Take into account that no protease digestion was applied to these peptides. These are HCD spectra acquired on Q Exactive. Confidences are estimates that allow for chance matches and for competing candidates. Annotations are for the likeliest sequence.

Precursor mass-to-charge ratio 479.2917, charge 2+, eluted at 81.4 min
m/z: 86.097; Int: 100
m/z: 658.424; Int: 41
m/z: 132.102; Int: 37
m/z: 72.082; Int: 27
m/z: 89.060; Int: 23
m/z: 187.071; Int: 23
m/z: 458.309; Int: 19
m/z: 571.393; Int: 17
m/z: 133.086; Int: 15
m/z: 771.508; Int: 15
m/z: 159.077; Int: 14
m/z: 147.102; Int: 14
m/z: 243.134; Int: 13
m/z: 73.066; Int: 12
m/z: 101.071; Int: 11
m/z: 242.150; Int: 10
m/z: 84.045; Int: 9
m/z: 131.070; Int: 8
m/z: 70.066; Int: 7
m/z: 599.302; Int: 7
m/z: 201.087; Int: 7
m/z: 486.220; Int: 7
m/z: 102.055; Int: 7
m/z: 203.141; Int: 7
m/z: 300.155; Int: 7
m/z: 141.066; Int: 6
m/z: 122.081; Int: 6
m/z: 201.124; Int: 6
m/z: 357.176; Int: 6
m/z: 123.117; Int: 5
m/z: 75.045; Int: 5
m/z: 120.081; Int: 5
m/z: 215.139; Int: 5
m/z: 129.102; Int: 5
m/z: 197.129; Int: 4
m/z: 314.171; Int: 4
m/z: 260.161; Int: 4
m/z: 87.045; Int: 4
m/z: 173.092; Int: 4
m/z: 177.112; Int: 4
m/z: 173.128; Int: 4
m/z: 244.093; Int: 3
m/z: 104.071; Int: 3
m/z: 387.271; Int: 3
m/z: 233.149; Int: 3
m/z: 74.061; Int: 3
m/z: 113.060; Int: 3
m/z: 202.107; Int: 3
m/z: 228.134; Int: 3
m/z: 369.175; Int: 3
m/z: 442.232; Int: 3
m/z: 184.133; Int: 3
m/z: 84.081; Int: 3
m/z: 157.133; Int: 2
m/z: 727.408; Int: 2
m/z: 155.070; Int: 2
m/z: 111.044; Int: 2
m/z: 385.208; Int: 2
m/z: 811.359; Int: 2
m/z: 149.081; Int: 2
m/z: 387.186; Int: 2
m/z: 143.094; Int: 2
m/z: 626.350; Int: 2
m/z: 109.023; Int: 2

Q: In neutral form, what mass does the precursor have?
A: Take the m/z, subtract 1.00728, multiply what remains by 2, and you get 956.569 Da.

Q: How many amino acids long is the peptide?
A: It contains 9 residues.

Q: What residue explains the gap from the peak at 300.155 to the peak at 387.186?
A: The residue matching the gap of 87.031 is serine (S), residue mass 87.032.

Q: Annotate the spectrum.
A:
86.10,imm. L/I
658.42,y6
132.10,y1
72.08,imm. V
187.07,b2
458.31,y4
571.39,y5
771.51,y7
159.08,a2
243.13,internal EL
84.05,imm. E-H2O
102.06,imm. E
300.16,b3
201.12,internal LS
215.14,internal EL-CO
173.13,internal LS-CO
387.27,y3
369.18,b4-H2O
727.41,b7
387.19,b4

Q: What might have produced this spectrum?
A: GELSLARVL (99%)

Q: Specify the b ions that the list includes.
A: b2, b3, b4 and b7.

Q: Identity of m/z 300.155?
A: That peak, m/z 300.155, is b3: the first 3 residues (GEL), charge 1+.

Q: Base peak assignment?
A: What appears at m/z 86.097 is imm. L/I, namely the immonium ion of leucine or isoleucine.